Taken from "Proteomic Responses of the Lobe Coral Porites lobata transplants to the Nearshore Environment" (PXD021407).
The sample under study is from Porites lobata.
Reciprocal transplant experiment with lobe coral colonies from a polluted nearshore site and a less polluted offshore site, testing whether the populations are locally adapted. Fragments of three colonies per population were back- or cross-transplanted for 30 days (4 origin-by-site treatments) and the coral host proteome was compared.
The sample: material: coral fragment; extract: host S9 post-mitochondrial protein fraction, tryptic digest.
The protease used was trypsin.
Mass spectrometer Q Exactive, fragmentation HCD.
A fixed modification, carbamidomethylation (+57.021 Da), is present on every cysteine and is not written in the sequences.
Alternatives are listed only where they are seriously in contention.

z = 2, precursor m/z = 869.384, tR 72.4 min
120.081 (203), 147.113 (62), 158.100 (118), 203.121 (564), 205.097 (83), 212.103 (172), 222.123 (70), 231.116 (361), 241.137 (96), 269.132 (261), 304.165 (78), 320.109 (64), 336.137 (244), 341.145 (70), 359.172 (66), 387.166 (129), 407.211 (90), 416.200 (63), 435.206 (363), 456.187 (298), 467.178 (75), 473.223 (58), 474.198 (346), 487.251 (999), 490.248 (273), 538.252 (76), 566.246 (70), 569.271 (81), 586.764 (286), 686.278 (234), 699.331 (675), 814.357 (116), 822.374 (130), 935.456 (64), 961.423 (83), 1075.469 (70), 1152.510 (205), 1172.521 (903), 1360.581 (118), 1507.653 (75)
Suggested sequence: MVFGMPNFDPDPNEK (secure)
Mods: none | Formula: C77H112N18O24S2 | Calculated monoisotopic mass: 1736.7538 Da | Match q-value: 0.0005 | Neutral mass: 1736.753 Da | Residues whose order the peaks leave open: M1-V2, P10-D11, P12-E14
Peaks accounted for: y1 = 147.113 | y4 = 487.251 | y6 = 699.331 | y7 = 814.357 | y8 = 961.423 | y9 = 1075.469 | y10 = 1172.521 | y10^2 = 586.764 | y12 = 1360.581 | y13 = 1507.653 | b2 = 231.116 | b4 = 435.206 | b5 = 566.246 | a2 = 203.121 | a4 = 407.211 | a5 = 538.252 | internal-FG = 205.097 | internal-PN = 212.103 | internal-VFG = 304.165 | internal-FGM = 336.137 | internal-PNE = 341.145 | internal-PNF = 359.172 | internal-PNFD = 474.198 | internal-PNFDPD = 686.278 | F immonium = 120.081